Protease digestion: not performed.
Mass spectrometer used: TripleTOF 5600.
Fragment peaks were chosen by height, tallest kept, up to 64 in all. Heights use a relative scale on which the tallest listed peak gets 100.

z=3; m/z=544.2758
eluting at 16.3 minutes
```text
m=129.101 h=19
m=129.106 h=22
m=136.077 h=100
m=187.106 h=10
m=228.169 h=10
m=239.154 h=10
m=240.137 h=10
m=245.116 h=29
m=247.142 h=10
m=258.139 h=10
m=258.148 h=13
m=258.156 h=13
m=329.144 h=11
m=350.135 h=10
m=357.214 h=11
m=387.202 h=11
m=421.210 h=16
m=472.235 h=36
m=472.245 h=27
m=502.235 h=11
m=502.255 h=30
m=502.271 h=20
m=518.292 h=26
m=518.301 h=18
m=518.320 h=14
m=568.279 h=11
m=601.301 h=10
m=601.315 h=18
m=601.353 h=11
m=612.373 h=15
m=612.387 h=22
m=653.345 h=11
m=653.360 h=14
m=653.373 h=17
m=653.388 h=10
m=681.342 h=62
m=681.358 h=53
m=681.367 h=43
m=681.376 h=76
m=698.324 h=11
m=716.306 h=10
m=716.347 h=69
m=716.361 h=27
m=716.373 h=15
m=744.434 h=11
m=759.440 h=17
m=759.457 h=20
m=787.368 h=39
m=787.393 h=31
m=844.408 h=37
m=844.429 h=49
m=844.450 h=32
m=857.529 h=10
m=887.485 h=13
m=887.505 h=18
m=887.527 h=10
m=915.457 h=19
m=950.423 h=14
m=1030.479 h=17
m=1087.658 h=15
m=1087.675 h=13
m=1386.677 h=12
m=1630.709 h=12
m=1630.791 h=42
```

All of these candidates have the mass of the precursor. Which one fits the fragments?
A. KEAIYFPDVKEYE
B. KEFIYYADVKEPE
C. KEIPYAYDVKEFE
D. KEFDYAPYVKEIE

The answer is KEFIYYADVKEPE, option B. Per candidate, the matched b and y ions number 1 for A, 12 for B, 1 for C and 2 for D.

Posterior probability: 99%
Ions assigned:
| m/z | ion |
|---|---|
| 245.116 | y2 |
| 502.255 | y4 |
| 601.315 | y5 |
| 716.347 | y6 |
| 787.393 | y7 |
| 258.148 | b2 |
| 518.301 | b4 |
| 681.358 | b5 |
| 844.429 | b6 |
| 915.457 | b7 |
| 1030.479 | b8 |
| 1386.677 | b11 |
| 698.324 | y6-H2O |
| 240.137 | b2-H2O |
| 387.202 | b3-H2O |
| 653.373 | a5 |
| 350.135 | YAD internal |
| 357.214 | VKE internal |
| 472.245 | DVKE internal |
| 136.077 | Y immonium |